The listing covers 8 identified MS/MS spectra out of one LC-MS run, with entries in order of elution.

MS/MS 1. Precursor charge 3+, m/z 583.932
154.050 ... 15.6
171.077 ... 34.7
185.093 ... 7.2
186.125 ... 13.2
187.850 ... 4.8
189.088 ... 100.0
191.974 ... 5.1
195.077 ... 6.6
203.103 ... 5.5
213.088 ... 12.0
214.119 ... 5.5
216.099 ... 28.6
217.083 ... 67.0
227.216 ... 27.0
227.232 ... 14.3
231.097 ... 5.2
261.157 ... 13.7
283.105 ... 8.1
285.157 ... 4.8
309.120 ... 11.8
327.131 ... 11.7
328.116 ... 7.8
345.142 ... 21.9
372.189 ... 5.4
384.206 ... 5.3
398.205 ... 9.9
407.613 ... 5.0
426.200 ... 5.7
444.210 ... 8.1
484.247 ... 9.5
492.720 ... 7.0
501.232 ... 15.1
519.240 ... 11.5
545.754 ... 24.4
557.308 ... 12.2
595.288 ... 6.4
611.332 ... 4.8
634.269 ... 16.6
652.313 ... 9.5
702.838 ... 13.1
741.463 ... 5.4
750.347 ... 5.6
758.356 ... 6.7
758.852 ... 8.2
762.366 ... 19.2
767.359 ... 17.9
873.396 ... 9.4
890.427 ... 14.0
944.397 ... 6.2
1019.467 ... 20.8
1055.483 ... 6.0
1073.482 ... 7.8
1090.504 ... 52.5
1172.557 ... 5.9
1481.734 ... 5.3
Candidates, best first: {"SEETNVAEQKDEENK": "99%"}
Calculated monoisotopic mass: 1748.7701 Da
Explained intensity: 72%
Protein match: cAMP-regulated phosphoprotein 19a (arpp19a, Q6PFV1)
Observed mass: 1748.774 Da
Residues the ladder does not order: S1-E2, N14-K15
Ion assignments:
186.125: internal-NV-CO
189.088: a2
203.103: internal-ET-CO
213.088: internal-ET-H2O
214.119: internal-NV
216.099: internal-TN
217.083: b2
231.097: internal-ET
261.157: y2
285.157: internal-NVA
327.131: internal-ETN-H2O
328.116: b3-H2O
345.142: internal-ETN
372.189: y3-H2O
444.210: internal-ETNV
501.232: y4-H2O
519.240: y4
545.754: y9 2+
595.288: y10 2+
634.269: y5
652.313: y11 2+
702.838: y12 2+
758.356: y13-H2O 2+
758.852: y13-NH3 2+
762.366: y6
767.359: y13 2+
873.396: y7-NH3
890.427: y7
1019.467: y8
1073.482: y9-NH3
1090.504: y9
1172.557: y10-NH3

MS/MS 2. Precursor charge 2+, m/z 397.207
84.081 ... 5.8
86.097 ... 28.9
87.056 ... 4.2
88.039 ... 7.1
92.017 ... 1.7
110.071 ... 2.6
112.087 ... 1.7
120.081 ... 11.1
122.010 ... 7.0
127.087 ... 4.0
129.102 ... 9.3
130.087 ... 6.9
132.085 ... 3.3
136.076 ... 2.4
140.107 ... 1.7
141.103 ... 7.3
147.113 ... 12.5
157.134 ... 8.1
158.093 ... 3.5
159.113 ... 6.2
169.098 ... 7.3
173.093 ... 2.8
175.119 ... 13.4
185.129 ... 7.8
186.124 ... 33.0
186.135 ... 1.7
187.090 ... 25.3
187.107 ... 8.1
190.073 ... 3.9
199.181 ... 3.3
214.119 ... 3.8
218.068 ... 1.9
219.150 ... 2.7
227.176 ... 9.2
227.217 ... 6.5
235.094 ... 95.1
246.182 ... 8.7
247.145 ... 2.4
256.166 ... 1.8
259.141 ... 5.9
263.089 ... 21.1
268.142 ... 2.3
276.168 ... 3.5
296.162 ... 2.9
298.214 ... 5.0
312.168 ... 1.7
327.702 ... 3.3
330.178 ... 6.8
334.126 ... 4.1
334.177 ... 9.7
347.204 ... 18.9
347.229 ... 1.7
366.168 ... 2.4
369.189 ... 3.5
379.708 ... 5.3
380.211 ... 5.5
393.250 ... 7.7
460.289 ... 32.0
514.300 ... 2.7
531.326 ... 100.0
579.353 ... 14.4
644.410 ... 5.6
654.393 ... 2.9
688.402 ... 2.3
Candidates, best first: {"C[+45.9877]LALATR": "90%"}
Observed mass: 792.399 Da
Ion assignments:
86.097: Imm-L/I
112.087: Imm-R-NH3
122.010: a1
157.134: internal-LA-CO
158.093: y1-NH3
173.093: internal-AT
175.119: y1
185.129: internal-LA
186.135: internal-LA isotope
235.094: a2
256.166: internal-ALA
259.141: y2-NH3
263.089: b2
276.168: y2
298.214: internal-LAL
330.178: y3-NH3
334.126: b3
347.204: y3
460.289: y4
514.300: y5-NH3
531.326: y5
644.410: y6

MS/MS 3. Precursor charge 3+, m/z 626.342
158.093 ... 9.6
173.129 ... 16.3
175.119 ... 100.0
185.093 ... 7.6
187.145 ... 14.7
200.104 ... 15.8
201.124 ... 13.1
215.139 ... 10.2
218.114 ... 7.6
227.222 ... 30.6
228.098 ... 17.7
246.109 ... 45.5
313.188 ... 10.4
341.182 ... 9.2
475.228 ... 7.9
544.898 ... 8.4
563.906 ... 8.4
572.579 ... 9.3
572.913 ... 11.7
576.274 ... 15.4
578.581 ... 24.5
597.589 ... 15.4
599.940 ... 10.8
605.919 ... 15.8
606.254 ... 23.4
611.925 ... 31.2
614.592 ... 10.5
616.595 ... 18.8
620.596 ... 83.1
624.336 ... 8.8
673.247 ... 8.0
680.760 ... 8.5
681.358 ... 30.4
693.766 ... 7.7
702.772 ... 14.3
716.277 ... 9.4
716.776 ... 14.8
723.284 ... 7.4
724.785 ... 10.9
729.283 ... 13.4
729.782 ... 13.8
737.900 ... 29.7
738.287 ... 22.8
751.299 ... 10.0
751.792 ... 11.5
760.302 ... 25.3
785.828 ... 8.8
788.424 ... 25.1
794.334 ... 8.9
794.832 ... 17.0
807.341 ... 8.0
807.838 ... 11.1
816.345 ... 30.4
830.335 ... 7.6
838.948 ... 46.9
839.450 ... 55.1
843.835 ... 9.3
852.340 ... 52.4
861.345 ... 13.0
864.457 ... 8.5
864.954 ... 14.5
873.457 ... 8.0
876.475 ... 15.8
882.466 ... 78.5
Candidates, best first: {"ISTTLNNTRPVWYVGR": "99%"}
Calculated monoisotopic mass: 1875.9955 Da
Explained intensity: 34%
Protein match: 2-oxoglutarate dehydrogenase complex component E1 isoform X1 (ogdhb, A0AC58GNM5)
Observed mass: 1876.004 Da
Residues the ladder does not order: N7-R9, P10-G15
Ion assignments:
158.093: y1-NH3
173.129: a2
175.119: y1
201.124: b2
624.336: y10 2+
681.358: y11 2+
737.900: y12 2+
788.424: y13 2+
838.948: y14 2+
839.450: y14 2+ isotope
873.457: y15-H2O 2+
876.475: y7
882.466: y15 2+

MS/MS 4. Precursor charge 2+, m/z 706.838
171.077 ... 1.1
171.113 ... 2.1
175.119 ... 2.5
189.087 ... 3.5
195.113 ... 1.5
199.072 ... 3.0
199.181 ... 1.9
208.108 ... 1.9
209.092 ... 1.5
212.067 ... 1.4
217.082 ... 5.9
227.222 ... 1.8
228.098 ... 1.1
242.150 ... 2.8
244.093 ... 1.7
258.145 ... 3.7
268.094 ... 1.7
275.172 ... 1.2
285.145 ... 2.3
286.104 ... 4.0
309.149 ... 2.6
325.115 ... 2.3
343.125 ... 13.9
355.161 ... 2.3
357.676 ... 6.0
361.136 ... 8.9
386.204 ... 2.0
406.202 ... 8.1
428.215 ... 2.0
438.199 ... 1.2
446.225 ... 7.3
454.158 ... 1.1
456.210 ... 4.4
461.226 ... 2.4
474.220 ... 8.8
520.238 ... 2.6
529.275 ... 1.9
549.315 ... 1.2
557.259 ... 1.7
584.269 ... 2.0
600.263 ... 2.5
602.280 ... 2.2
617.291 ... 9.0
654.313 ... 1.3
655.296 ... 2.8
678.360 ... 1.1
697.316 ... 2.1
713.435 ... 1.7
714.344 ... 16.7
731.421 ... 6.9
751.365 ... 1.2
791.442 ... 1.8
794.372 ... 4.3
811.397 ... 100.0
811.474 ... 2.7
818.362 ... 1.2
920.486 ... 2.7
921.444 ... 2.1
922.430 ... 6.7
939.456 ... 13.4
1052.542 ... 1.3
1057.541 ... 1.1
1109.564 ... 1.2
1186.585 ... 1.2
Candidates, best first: {"DTSGLQPPPPVC[+45.9877]R": "90%"}
Protein match: Uncharacterized protein si:dkey-88l16.3 isoform X1 (si:dkey-88l16.3, A0AC58GLH5)
Observed mass: 1411.661 Da
Ion assignments:
171.113: internal-GL
175.119: y1
189.087: a2
195.113: internal-PP
199.072: b2-H2O
217.082: b2
242.150: internal-LQ
258.145: internal-SGL
286.104: b3-H2O
343.125: b4-H2O
357.676: y6 2+
361.136: b4
386.204: internal-SGLQ
406.202: y7 2+
446.225: a5
456.210: b5-H2O
474.220: b5
520.238: y4
584.269: b6-H2O
600.263: y5-NH3
602.280: b6
617.291: y5
697.316: y6-NH3
714.344: y6
794.372: y7-NH3
811.397: y7
922.430: y8-NH3
939.456: y8
1052.542: y9
1109.564: y10

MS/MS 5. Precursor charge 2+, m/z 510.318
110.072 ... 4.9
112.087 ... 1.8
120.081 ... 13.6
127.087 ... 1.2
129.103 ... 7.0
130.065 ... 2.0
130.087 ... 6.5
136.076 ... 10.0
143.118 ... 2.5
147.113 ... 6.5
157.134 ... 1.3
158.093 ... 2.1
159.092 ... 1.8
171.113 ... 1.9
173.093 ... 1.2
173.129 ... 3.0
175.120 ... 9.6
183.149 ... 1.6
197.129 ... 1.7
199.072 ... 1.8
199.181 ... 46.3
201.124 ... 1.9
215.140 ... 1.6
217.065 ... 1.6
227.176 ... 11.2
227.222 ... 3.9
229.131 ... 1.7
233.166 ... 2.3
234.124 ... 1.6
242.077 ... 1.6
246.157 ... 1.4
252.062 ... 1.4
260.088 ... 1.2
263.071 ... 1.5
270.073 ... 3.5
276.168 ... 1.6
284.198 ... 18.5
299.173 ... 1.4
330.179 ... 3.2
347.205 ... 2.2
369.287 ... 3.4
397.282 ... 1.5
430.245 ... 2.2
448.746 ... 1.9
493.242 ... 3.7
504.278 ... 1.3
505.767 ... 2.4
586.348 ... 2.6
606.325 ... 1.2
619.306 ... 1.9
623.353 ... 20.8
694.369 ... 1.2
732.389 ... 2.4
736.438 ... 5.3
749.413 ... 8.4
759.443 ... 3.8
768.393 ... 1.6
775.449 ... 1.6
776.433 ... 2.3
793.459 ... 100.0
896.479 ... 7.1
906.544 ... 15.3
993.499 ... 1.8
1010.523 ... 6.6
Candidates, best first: {"IIGLIYTAR": "99%"}
Calculated monoisotopic mass: 1018.6175 Da
Explained intensity: 69%
Protein match: RING finger protein 17 (rnf17, F1R3C5)
Observed mass: 1018.621 Da
Residues the ladder does not order: I5-Y6
Ion assignments:
112.087: Imm-R-NH3
136.076: Imm-Y
143.118: internal-IG-CO
158.093: y1-NH3
171.113: internal-IG
173.093: internal-TA
175.120: y1
199.181: a2
227.176: b2
229.131: y2-NH3
246.157: y2
284.198: b3
330.179: y3-NH3
347.205: y3
369.287: a4
397.282: b4
493.242: y4-NH3
606.325: y5-NH3
623.353: y5
736.438: y6
775.449: y7-H2O
776.433: y7-NH3
793.459: y7
906.544: y8

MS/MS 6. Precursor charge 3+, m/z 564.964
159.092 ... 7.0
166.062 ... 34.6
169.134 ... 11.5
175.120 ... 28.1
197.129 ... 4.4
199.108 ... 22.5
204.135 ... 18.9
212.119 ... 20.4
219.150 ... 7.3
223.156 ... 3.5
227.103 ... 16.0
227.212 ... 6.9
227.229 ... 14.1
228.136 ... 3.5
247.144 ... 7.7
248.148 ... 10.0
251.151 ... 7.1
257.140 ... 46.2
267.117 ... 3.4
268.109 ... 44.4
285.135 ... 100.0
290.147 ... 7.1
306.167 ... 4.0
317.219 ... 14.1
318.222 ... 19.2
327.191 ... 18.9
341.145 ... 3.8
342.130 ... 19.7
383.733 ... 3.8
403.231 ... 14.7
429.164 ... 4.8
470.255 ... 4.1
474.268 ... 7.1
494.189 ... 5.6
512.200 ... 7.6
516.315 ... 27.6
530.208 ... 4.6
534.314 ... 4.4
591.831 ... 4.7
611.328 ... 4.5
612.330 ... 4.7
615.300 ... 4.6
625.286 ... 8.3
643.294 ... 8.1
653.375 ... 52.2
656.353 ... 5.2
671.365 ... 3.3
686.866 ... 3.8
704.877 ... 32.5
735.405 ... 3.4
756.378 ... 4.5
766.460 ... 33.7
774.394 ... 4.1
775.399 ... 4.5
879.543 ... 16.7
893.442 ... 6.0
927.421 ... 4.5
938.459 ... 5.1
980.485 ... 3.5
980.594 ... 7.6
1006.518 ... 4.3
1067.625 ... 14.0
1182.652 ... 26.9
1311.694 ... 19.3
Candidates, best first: {"FHPEDSTLIHLIDR": "99%"}
Calculated monoisotopic mass: 1691.8631 Da
Explained intensity: 64%
Protein match: Beta,beta-carotene 15,15'-dioxygenase isoform X1 (bco1, A0AC58G0K2)
Observed mass: 1691.870 Da
Residues the ladder does not order: F1-H2
Ion assignments:
175.120: y1
199.108: internal-PE-CO
223.156: internal-IH-CO
227.103: internal-PE
251.151: internal-IH
257.140: a2
285.135: b2
290.147: y2
327.191: y5 2+
342.130: internal-PED
383.733: y6 2+
403.231: y3
429.164: internal-PEDS
470.255: y12 3+
516.315: y4
530.208: internal-PEDST
534.314: y9 2+
591.831: y10 2+
643.294: internal-PEDSTL
653.375: y5
656.353: y11 2+
704.877: y12 2+
766.460: y6
879.543: y7
927.421: b8
980.594: y8
1067.625: y9
1182.652: y10
1311.694: y11

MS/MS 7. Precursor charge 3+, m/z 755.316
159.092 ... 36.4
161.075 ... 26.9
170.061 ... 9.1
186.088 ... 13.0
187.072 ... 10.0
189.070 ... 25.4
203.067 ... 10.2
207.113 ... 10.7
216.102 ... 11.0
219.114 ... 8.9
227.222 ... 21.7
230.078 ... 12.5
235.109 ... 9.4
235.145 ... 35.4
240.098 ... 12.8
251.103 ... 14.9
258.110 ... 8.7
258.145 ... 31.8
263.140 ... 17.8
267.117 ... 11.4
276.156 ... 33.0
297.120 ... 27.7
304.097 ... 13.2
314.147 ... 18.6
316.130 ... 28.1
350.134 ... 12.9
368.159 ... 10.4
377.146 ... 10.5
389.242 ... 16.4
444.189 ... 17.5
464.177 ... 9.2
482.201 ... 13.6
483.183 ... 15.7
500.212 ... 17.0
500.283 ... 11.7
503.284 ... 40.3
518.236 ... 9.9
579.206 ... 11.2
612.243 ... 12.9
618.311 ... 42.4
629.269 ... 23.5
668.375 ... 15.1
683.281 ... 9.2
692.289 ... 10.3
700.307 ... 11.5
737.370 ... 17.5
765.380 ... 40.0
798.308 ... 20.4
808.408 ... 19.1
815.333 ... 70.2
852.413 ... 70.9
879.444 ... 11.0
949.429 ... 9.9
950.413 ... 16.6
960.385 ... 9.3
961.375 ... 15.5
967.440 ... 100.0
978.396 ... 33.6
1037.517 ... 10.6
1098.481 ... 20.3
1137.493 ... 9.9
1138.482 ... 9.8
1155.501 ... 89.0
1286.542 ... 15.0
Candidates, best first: {"WEQGQADYMGMDSFDNIEK": "99%"}
Calculated monoisotopic mass: 2262.9198 Da
Explained intensity: 76%
Protein match: glycogenin glucosyltransferase (gyg1a, Q803Q1)
Observed mass: 2262.926 Da
Residues the ladder does not order: W1-E2, G4-Q5, E18-K19
Ion assignments:
159.092: Imm-W
161.075: internal-MG-CO
186.088: internal-QG
187.072: internal-AD
189.070: internal-MG
203.067: internal-DS
207.113: internal-SF-CO
230.078: internal-DN
235.109: internal-SF
240.098: internal-EQ-H2O
258.110: internal-EQ
258.145: y2-H2O
276.156: y2
304.097: internal-GMD
314.147: internal-QGQ
316.130: b2
350.134: internal-ADY
377.146: internal-FDN
389.242: y3
444.189: b3
464.177: internal-SFDN
503.284: y4
612.243: b5-NH3
618.311: y5
629.269: b5
683.281: b6-NH3
700.307: b6
765.380: y6
798.308: b7-NH3
815.333: b7
852.413: y7
949.429: y8-H2O
950.413: y8-NH3
960.385: b8-H2O
961.375: b8-NH3
967.440: y8
978.396: b8
1098.481: y9
1137.493: y10-H2O
1138.482: y10-NH3
1155.501: y10
1286.542: y11

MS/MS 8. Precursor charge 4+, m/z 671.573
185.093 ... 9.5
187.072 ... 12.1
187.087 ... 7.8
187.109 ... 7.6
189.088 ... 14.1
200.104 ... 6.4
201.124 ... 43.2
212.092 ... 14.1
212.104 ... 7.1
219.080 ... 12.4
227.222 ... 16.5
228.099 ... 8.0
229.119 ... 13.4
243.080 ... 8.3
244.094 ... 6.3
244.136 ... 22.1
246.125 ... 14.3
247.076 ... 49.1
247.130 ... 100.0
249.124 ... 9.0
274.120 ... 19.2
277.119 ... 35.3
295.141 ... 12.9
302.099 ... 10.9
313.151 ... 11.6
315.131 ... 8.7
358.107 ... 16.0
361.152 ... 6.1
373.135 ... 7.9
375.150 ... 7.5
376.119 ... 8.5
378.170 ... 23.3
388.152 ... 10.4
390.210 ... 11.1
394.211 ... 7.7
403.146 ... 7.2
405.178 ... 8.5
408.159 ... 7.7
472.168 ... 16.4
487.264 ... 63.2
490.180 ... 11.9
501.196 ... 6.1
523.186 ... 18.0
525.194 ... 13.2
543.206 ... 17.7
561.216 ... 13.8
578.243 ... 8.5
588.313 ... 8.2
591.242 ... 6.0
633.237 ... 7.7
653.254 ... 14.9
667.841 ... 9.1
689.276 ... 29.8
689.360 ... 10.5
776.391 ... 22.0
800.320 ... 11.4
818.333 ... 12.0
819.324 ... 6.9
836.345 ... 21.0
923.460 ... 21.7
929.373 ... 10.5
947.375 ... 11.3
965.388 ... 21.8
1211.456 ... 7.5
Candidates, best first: {"SWSPLPDSYSQTPGGTVFSTTPGGTR": "90%"}
Calculated monoisotopic mass: 2682.2562 Da
Explained intensity: 23%
Protein match: Eukaryotic translation initiation factor 4E-binding protein 3 (eif4ebp3, Q5U3D2)
Observed mass: 2682.263 Da
Residues the ladder does not order: S1-W2, P4-T12, P13-V17, G23-R26
Ion assignments:
212.104: internal-PGG
244.136: y5 2+
246.125: a2
274.120: b2
313.151: internal-TPGG
361.152: b3
390.210: y4
487.264: y5
588.313: y6
667.841: y14 2+
689.360: y7
776.391: y8
923.460: y9
Likely also present: STGEDAQFEMDI (2+, m/z 671.78): b2 189.088, y2 247.130, b4 375.150, y3 378.170, b5 490.180, b6 561.216, b7 689.276, b8 836.345, b9 965.388, b11 1211.456

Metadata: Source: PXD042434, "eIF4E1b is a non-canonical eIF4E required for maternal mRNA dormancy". The material is from Danio rerio. Cleavage enzyme: trypsin. The spectra were recorded with HCD fragmentation.